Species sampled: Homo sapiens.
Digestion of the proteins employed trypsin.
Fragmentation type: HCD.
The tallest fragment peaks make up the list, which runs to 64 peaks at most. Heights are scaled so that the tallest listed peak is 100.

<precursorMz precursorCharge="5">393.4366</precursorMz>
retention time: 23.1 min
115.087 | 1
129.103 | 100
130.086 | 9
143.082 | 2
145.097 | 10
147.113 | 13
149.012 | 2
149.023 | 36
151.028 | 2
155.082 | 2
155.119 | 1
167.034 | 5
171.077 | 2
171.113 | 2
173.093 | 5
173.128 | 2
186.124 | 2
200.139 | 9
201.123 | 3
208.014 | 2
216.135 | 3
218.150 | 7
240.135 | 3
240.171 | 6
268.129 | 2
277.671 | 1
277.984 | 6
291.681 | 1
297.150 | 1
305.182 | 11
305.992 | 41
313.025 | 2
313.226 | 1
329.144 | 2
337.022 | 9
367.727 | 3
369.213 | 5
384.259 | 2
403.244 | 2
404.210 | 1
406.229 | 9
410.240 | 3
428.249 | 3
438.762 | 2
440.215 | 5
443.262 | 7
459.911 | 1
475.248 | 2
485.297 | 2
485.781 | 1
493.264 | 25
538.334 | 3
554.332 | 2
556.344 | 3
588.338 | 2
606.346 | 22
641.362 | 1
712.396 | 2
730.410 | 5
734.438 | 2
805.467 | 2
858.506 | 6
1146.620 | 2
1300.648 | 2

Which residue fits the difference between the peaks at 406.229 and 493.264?
It works out to 87.035, which fits serine (S) (residue mass 87.032).

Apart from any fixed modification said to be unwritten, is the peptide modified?
Modifications to report: none.

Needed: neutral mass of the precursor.
Taking the proton mass 1.00728 off the m/z and then multiplying by 5 gives 1962.147 Da.

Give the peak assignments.
147.11	y1 +K
218.15	y2 +A
305.18	y3 +S
406.23	y4 +T
493.26	y5 +S
606.35	y6 +L
734.44	y7 +K
367.73	y7 2+
403.24	y8 2+ +A
438.76	y9 2+ +A
129.10	b2 2+ +KK
443.26	b4 +EG
858.51	b8
130.09	y1-NH3
200.14	y2-H2O
201.12	y2-NH3
475.25	y5-H2O
588.34	y6-H2O
240.17	b2-NH3
369.21	b3-NH3
554.33	b5-NH3
277.67	b5-NH3 2+
115.09	int(AA-CO)
143.08	int(AA)
145.10	int(TA-CO)
155.08	int(TA-H2O)
173.09	int(TA)
186.12	int(GK)
216.14	int(SK)
313.23	int(AKL)
384.26	int(AAKL)
428.25	int(EGKI)

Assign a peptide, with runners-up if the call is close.
KKEGKISSKTAAKLSTSAK
Confidence: near certain

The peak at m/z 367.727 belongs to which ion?
The peak at m/z 367.727 is y7 2+: the last 7 residues (KLSTSAK), charge 2+.

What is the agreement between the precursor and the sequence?
Theoretical m/z = 393.4367, thus error = -0.4 ppm.

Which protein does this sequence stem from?
Ubiquitin-conjugating enzyme E2 E2 (UBE2E2, Q96LR5), residues 40 to 58.

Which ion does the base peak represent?
mz=129.103; ion=b2 2+; description=the first 2 residues (KK), charge 2+